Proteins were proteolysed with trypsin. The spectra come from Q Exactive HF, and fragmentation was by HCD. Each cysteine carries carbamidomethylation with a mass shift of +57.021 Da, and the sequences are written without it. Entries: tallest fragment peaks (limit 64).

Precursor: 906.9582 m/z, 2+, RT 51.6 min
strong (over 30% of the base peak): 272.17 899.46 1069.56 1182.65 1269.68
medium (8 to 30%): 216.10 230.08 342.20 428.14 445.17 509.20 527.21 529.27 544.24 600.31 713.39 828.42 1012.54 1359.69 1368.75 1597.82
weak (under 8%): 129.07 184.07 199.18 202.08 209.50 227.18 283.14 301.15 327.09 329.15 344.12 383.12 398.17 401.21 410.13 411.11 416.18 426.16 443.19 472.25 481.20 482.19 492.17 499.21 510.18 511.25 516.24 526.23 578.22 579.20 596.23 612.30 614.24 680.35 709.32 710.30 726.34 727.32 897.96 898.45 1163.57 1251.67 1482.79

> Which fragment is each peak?
m/z 272.17: y2
m/z 401.21: y3
m/z 472.25: y4
m/z 529.27: y5
m/z 600.31: y6
m/z 713.39: y7
m/z 828.42: y8
m/z 899.46: y9
m/z 1012.54: y10
m/z 1069.56: y11
m/z 1182.65: y12
m/z 1269.68: y13
m/z 1368.75: y14
m/z 1482.79: y15
m/z 1597.82: y16
m/z 216.10: b2
m/z 445.17: b4
m/z 544.24: b5
m/z 1251.67: y13-18
m/z 428.14: b4-17
m/z 526.23: b5-18
m/z 527.21: b5-17
m/z 614.24: b6-17
m/z 726.34: b7-18
m/z 727.32: b7-17
m/z 516.24: a5
m/z 897.96: precursor-18^2
m/z 898.45: precursor-17^2
m/z 129.07: int. AG
m/z 202.08: int. NN[+0.9840]-28
m/z 230.08: int. NN[+0.9840]
m/z 283.14: int. NVS-18
m/z 301.15: int. NVS
m/z 329.15: int. N[+0.9840]NV
m/z 344.12: int. NN[+0.9840]N
m/z 416.18: int. N[+0.9840]NVS
m/z 443.19: int. NN[+0.9840]NV

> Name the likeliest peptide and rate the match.
TNN[+0.9840]NVSLGLADLAGAEPR, probability 95%

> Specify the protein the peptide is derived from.
Photosystem II extrinsic protein V (psbV, Q55013), residues 73 to 90.